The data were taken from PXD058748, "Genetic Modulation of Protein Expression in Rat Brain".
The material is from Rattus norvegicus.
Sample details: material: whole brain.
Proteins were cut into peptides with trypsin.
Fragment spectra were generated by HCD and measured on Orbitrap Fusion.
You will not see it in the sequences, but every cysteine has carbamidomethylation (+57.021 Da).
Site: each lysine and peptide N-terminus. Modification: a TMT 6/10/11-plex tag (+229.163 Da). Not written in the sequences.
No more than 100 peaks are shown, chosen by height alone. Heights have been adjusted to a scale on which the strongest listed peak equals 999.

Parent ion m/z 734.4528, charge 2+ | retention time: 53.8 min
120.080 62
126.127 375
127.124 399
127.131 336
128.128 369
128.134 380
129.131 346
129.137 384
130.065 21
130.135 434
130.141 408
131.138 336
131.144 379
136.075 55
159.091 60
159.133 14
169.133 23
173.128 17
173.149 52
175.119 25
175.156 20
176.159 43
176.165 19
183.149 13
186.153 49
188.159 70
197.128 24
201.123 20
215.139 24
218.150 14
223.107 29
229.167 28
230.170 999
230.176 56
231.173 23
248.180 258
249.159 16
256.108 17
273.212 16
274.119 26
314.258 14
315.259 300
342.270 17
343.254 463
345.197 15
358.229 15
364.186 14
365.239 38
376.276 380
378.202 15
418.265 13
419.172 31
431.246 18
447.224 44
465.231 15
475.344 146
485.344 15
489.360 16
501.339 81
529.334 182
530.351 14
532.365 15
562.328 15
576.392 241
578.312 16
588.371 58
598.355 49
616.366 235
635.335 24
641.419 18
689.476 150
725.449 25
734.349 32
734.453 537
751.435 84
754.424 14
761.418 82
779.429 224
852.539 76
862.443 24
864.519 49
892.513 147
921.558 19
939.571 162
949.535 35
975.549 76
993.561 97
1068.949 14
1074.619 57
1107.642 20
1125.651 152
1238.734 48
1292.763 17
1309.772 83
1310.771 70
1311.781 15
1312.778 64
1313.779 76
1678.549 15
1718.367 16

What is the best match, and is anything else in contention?
LWSYLTVK
Estimated confidence: 0.99
Close rivals: nothing close

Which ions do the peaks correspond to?
y1 +K 376.28 | y2 +V 475.34 | y3 +T 576.39 | y4 +L 689.48 | y5 +Y 852.54 | y6 +S 939.57 | y7 +W 1125.65 | b1 +L 343.25 | b2 +W 529.33 | b3 +S 616.37 | b4 +Y 779.43 | b5 +L 892.51 | b6 +T 993.56 | y5-NH3++ 418.27 | y6-H2O 921.56 | y7-H2O 1107.64 | b3-H2O 598.36 | b4-H2O 761.42 | b6-H2O 975.55 | b7-H2O 1074.62 | a1 315.26 | a2 501.34 | a3 588.37 | a4 751.44 | a5 864.52 | precursor-H2O++ 725.45 | precursor++ 734.45 | TV-CO internal 173.13 | LT-H2O internal 197.13 | TV internal 201.12 | LT internal 215.14 | WS-H2O internal 256.11 | WS internal 274.12 | SYL internal 364.19 | YLT internal 378.20 | SYLT internal 465.23 | imm. Y 136.08 | imm. W 159.09 | intact tag 230.17 | tag reporter 126.13 | tag reporter 127.12 | tag reporter 127.13 | tag reporter 128.13 | tag reporter 128.13 | tag reporter 129.13 | tag reporter 129.14 | tag reporter 130.14 | tag reporter 130.14 | tag reporter 131.14 | tag reporter 131.14 | intact tag isotope 231.17